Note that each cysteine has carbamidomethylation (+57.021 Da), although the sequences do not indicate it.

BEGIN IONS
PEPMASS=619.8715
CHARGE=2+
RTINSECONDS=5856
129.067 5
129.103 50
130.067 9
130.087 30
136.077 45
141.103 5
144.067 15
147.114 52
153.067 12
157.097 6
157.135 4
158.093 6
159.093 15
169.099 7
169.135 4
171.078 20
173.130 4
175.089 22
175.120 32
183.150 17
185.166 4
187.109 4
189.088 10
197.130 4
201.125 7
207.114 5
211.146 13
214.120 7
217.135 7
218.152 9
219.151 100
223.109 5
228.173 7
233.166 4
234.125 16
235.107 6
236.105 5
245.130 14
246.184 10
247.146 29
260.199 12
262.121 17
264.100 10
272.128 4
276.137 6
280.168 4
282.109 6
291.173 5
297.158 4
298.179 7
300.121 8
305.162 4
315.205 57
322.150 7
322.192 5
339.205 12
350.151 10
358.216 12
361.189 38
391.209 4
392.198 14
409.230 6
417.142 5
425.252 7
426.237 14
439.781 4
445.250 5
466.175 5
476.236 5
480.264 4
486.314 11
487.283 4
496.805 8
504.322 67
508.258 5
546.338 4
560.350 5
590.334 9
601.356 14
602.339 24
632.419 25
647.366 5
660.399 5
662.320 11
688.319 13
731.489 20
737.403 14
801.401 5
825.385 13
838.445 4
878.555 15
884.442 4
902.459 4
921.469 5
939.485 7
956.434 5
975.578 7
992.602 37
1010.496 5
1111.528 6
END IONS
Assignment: FVNFVKPFLK
Assignment confidence: 0.99
Calculated mass: 1237.7223 Da; Explained intensity: 41%; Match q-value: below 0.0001; From protein: Cellular retinaldehyde-binding protein (732889, Q1HQ95); Position in protein: 213-222; Protein's organism: Bombyx mori
Assigned peaks:
mz,ion
129.103,y1-H2O
130.087,y1-NH3
147.114,y1
219.151,a2
247.146,b2
260.199,y2
358.216,internal PFL
361.189,b3
439.781,y7++
480.264,a4
486.314,y4-H2O
496.805,y8++
504.322,y4
508.258,b4
546.338,y9++
632.419,y5
731.489,y6
878.555,y7
975.578,y8-NH3
992.602,y8

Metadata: The sample material stems from Bombyx mori. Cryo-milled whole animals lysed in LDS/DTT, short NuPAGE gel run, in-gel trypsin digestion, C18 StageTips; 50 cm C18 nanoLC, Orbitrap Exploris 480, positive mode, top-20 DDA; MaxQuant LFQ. Protease used: trypsin. These are HCD spectra acquired on Orbitrap Exploris 480.